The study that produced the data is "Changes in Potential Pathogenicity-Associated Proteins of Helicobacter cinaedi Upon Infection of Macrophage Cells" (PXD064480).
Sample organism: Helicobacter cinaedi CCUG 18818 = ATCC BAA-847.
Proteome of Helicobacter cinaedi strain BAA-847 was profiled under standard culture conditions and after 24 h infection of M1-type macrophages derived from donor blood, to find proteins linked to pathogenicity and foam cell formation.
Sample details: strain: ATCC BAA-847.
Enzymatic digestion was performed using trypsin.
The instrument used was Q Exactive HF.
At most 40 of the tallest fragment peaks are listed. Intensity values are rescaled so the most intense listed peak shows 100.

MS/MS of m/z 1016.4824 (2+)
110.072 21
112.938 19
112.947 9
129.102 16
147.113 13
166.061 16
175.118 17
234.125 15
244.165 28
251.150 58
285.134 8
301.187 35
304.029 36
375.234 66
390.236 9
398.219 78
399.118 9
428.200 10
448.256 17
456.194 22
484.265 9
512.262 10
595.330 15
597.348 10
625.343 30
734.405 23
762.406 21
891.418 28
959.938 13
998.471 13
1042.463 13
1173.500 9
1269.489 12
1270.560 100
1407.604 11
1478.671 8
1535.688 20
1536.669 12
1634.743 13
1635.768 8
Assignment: IHFVGAHPMC[Carbamidomethyl]GTEFFGPK [0.99]
PTMs: carbamidomethylation on C10 | Calculated mass: 2030.9495 Da | Error: +0.4 ppm | Bonds covered: 14 of 17 | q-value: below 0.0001 | Neutral mass: 2030.950 Da
Fragment annotation:
147.11 y1
244.17 y2
301.19 y3
448.26 y4
595.33 y5
1042.46 y9
1173.50 y10
1270.56 y11
1407.60 y12
1478.67 y13
1535.69 y14
1634.74 y15
891.42 y16^2
959.94 y17^2
251.15 b2
398.22 b3
625.34 b6
762.41 b7
129.10 y1-H2O
597.35 a6
734.41 a7
285.13 int. HF
110.07 imm H